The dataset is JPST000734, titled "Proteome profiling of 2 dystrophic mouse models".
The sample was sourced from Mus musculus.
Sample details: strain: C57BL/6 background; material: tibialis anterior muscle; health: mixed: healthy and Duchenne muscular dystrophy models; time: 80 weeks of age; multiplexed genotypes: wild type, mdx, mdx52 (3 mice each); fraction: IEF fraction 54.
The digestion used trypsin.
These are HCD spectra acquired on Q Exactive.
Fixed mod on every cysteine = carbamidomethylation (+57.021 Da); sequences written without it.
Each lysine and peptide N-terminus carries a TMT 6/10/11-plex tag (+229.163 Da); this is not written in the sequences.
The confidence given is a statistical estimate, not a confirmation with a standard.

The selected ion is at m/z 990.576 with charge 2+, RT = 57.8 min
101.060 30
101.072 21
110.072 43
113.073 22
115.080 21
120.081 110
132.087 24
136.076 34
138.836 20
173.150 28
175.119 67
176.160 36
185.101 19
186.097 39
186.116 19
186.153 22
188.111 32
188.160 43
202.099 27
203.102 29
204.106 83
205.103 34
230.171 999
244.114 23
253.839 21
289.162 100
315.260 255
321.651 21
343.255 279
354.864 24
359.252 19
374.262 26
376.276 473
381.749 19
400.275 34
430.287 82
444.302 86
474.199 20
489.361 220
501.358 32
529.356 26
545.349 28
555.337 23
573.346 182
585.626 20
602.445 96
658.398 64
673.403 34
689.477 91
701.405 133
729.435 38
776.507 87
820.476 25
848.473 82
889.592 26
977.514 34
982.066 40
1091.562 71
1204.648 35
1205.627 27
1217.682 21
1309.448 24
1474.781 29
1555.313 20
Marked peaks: [(101.072, "imm(Q)"), (120.081, "imm(F)"), (230.171, "intact tag"), (315.260, "a1+"), (343.255, "b1+"), (359.252, "y1-NH3+"), (376.276, "y1+"), (444.302, "b2+"), (489.361, "y2+"), (545.349, "a3+"), (555.337, "b3-H2O+"), (573.346, "b3+"), (602.445, "y3+"), (689.477, "y4+"), (701.405, "b4+"), (776.507, "y5+"), (820.476, "a5+"), (848.473, "b5+"), (889.592, "y6+"), (977.514, "b6+"), (982.066, "prec-NH3++"), (1091.562, "b7+"), (1204.648, "b8+")]
Peptide call: ITEQFENLSSILK
ID confidence: 99%
PTMs: only the fixed ones | Formula: C84[13C]8H152N18[15N]2O27 | Monoisotopic mass: 1979.1345 Da | Explained intensity: 71% | Bond coverage: 12 of 12 | From protein: Sorting nexin-13 (Snx13, Q6PHS6) | Taxon: Mus musculus